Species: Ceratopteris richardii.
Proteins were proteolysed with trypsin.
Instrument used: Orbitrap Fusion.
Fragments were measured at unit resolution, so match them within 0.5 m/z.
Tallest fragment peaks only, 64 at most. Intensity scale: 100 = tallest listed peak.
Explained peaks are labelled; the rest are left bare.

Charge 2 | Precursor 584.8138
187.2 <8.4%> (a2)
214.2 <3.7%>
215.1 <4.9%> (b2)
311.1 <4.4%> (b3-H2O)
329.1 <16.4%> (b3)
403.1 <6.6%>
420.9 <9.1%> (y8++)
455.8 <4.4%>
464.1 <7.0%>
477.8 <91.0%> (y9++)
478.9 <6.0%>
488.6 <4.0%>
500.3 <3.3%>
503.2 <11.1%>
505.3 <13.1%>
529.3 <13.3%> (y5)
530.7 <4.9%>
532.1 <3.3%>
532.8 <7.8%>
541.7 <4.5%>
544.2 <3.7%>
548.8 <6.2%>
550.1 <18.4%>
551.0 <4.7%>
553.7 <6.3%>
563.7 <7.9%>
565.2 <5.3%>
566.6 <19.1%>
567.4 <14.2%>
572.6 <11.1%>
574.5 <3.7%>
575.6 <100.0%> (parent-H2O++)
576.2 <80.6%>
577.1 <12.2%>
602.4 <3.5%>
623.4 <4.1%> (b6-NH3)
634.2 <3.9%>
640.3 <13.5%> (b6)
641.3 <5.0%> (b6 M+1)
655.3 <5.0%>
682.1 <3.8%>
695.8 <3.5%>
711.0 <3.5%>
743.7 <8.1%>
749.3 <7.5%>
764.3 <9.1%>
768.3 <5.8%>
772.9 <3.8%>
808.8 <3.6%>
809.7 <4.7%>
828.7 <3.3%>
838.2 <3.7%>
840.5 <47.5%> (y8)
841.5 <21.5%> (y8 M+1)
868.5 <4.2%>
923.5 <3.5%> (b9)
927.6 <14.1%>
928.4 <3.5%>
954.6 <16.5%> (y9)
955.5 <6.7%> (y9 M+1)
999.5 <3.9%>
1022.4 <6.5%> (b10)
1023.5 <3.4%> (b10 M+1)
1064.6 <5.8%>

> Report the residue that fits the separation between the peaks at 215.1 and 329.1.
Subtraction gives 114.0, which matches the residue mass of asparagine (N) (114.0).

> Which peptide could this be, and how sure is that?
DVNPDVPSVVK - very high

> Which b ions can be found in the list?
b2, b3, b6, b9 and b10.

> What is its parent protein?
phosphoglucomutase (alpha-D-glucose-1,6-bisphosphate-dependent) (KP509_27G009600, A0A8T2RF79), residues 479 to 489.